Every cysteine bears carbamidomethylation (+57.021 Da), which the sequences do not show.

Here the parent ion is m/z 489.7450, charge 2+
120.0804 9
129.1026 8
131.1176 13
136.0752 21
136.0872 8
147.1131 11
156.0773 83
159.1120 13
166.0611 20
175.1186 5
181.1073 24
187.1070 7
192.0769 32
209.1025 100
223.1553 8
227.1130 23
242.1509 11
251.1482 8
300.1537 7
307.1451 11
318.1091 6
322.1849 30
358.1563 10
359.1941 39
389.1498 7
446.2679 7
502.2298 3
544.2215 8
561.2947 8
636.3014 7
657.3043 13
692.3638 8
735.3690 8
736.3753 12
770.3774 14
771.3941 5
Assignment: AHLFYDGR (confidence 0.85)
Molecular formula: C45H63N13O12; Precursor error: +3.6 ppm; Matched intensity: 36%; Bond coverage: 3 of 7; Precursor neutral mass: 977.475 Da; Order not fixed by the main ion series: A1-H2, F4-G7
Identified fragments: 120.0804 = immonium F, 136.0752 = immonium Y, 175.1186 = y1, 181.1073 = a2, 209.1025 = b2, 322.1849 = b3, 657.3043 = y5, 770.3774 = y6

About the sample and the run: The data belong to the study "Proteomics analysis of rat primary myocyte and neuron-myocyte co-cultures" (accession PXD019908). Organism(s): Rattus norvegicus. Conditions of this sample: material: neonatal cardiomyocyte and sympathetic neuron co-culture cells; treatment: co-culture with sympathetic stellate neurons. Digestion enzyme: trypsin. Acquisition instrument: Q Exactive.